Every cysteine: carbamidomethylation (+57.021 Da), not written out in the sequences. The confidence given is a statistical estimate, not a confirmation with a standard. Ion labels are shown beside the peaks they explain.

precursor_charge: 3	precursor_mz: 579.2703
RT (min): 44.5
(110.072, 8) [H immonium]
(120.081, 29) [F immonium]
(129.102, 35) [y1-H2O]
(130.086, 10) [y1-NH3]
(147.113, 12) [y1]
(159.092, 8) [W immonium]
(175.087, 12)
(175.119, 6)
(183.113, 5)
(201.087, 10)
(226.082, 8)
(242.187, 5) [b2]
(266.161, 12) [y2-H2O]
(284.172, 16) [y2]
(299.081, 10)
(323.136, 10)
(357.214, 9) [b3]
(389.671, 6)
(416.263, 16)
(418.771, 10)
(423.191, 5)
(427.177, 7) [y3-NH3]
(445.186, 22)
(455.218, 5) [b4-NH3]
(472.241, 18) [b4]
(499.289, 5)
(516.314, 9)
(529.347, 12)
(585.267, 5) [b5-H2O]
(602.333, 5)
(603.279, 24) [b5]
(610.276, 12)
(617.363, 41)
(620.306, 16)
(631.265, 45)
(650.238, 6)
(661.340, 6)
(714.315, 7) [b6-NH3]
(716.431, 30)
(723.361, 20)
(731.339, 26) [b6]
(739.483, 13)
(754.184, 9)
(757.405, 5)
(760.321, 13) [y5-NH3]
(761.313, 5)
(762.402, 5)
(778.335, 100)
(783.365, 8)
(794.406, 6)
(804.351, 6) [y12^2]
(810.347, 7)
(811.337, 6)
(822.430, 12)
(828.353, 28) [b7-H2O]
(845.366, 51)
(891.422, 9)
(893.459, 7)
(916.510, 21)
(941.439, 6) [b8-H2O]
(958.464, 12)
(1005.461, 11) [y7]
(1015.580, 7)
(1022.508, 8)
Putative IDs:
1. KLDDMQN(+0.98)IFWCHK - 0.95
Formula: C77H114N20O22S2; Theoretical neutral mass: 1734.7858 Da; Cleavages seen: 8 of 12; From protein: Hydroperoxide isomerase ALOXE3 (ALOXE3, Q9BYJ1); Observed mass: 1734.789 Da; Residues whose order the peaks leave open: N7-C11

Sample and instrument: The biological source of the sample is Homo sapiens. Enzyme: trypsin. Tandem mass spectra were obtained by HCD.